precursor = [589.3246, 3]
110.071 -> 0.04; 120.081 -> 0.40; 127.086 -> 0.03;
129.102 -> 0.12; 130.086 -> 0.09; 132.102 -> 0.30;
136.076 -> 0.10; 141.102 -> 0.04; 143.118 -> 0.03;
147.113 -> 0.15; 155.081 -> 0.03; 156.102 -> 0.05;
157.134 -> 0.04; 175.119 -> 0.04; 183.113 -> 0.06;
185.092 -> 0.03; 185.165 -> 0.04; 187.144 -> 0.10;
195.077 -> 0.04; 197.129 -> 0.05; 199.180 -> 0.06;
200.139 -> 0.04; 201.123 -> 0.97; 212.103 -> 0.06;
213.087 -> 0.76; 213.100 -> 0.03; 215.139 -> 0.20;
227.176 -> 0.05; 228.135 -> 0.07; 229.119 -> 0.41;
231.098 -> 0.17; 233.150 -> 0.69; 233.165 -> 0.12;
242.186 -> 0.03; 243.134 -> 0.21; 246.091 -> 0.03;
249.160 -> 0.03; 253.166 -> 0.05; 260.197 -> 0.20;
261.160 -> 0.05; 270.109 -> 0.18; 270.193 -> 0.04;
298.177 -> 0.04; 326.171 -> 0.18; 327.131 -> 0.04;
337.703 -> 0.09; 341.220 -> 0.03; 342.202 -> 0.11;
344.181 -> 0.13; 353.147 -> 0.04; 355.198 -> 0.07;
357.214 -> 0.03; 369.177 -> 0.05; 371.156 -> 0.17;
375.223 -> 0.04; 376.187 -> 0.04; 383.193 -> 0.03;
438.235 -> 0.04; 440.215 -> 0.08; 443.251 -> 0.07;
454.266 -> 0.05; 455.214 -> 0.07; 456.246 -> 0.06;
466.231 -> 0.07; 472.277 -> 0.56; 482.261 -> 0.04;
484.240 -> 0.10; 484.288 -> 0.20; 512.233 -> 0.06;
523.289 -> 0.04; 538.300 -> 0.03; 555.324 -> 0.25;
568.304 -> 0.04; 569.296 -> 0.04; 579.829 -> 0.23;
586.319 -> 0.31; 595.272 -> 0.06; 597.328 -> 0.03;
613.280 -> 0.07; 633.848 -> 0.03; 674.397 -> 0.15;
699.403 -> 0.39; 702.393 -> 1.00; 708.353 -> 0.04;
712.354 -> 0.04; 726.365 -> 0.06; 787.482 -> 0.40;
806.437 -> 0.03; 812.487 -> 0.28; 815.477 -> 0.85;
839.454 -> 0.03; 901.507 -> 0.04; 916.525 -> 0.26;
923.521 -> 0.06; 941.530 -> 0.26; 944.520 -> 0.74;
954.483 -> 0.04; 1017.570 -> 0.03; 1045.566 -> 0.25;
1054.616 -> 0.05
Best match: DIITGPDIEILNPDLK (firm, 99%)
PTMs: none; Chemical formula: C79H132N18O27; Calculated mass: 1764.9509 Da; Precursor error: +0.6 ppm; Backbone bonds with an ion: 14 of 15; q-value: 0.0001; From protein: DNA-directed RNA polymerase subunit alpha (rpoA, A0A857DEH5); Residues: 111-126; Precursor neutral mass: 1764.952 Da
Assignments: y1-H2O at 129.102 | y1-NH3 at 130.086 | y1 at 147.113 | a2 at 201.123 | b2 at 229.119 | y2-H2O at 242.186 | y2 at 260.197 | internal GPD at 270.109 | internal PDI at 326.171 | internal NPD at 327.131 | internal ILN at 341.220 | b3 at 342.202 | y3-H2O at 357.214 | internal TGPD at 371.156 | y3 at 375.223 | internal GPDI at 383.193 | internal LNPD at 440.215 | b4 at 443.251 | y4-H2O at 454.266 | internal PDIE at 455.214 | y4 at 472.277 | b5-H2O at 482.261 | y5-H2O at 568.304 | y5-NH3 at 569.296 | y5 at 586.319 | b6 at 597.328 | y11 2+ at 633.848 | y6 at 699.403 | b7 at 712.354 | y7 at 812.487 | y8-H2O at 923.521 | y8 at 941.530 | b9 at 954.483 | y9 at 1054.616

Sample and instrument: Sampled organism(s): Dehalobacter restrictus. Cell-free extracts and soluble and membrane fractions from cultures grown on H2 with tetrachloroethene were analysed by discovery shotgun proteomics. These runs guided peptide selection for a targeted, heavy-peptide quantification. The digestion used trypsin. Run on Orbitrap Exploris 480, fragmented with HCD.